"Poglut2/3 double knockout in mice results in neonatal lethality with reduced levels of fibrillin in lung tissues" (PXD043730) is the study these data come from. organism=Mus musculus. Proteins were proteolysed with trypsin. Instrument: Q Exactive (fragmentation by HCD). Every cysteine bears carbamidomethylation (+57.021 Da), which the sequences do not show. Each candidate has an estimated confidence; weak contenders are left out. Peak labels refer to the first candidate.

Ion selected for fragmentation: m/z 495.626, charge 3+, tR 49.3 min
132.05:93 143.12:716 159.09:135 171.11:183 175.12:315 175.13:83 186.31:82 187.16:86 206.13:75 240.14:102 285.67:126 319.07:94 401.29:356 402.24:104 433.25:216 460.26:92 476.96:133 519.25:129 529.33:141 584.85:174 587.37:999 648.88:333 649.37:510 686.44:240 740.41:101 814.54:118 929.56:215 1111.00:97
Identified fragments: 587.37 y4, 143.12 a2, 649.37 y10-NH3 2+, 401.29 y3, 648.88 y10-H2O 2+, 175.12 y1, 686.44 y5, 929.56 y7, 171.11 b2, 584.85 y9-H2O 2+, 529.33 y8 2+, 159.09 imm W, 285.67 y4-NH3 2+, 814.54 y6
Putative IDs: {"GLQEKDKVWLLR": "99%"}
PTMs: none | Calculated mass: 1483.8511 Da | Explained intensity: 75% | Bonds covered: 8 of 11 | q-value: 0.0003 | Source protein: Extracellular sulfatase Sulf-2 (Sulf2, Q8CFG0) | Organism: Mus musculus | Neutral mass: 1483.856 Da | Order taken from the database: G1-L2, Q3-E4